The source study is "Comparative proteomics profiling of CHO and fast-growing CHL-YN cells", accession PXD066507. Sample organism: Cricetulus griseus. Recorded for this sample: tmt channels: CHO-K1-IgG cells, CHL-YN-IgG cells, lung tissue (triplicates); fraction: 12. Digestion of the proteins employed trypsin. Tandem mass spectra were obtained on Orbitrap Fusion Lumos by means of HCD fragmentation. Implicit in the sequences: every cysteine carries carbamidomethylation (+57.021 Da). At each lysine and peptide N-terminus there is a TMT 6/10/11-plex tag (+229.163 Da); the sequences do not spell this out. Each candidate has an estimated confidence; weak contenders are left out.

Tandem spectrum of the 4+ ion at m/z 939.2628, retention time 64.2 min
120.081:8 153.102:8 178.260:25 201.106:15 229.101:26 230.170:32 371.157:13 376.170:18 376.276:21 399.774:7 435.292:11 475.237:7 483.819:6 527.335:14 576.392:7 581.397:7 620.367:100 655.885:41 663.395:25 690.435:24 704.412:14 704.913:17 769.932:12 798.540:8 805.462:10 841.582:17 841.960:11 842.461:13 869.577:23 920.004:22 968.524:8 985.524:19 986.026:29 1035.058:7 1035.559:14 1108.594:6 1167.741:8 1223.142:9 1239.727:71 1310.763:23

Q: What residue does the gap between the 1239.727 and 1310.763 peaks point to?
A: The spacing of 71.036 matches alanine (A), whose residue mass is 71.037.

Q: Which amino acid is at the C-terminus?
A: Residue: lysine (K).

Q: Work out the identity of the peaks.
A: 376.276 y_1 +K; 576.392 y_3 +SL; 690.435 y_4 +N; 805.462 y_5 +D; 968.524 y_6 +Y; 663.395 y_7 2+ +K; 841.960 y_10 2+ +NQD; 920.004 y_12 2+ +GV; 985.524 y_13 2+ +M; 1035.058 y_14 2+ +V; 1108.594 y_15 2+ +F; 798.540 b_5; 399.774 b_5 2+; 869.577 b_6 +A; 435.292 b_6 2+; 483.819 b_7 2+ +P; 527.335 b_8 2+ +S; 1239.727 b_10 +AD; 620.367 b_10 2+; 1310.763 b_11 +A; 655.885 b_11 2+; 704.412 b_12 2+ +P; 769.932 b_13 2+ +M; 581.397 b_3-NH3; 841.582 a_6; 201.106 PM-CO internal; 229.101 PM internal; 371.157 PSAD internal; 376.170 PMF internal; 475.237 PMFV internal; 120.081 immonium F; 230.170 cleaved tag; 704.913 b_12 2+ M+1; 842.461 y_10 2+ M+1; 986.026 y_13 2+ M+1; 1035.559 y_14 2+ M+1

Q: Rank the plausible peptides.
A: {"RVIISAPSADAPMFVMGVNQDKYDNSLK": "almost certain"}

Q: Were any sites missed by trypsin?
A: The count is 2, after R1 and K22.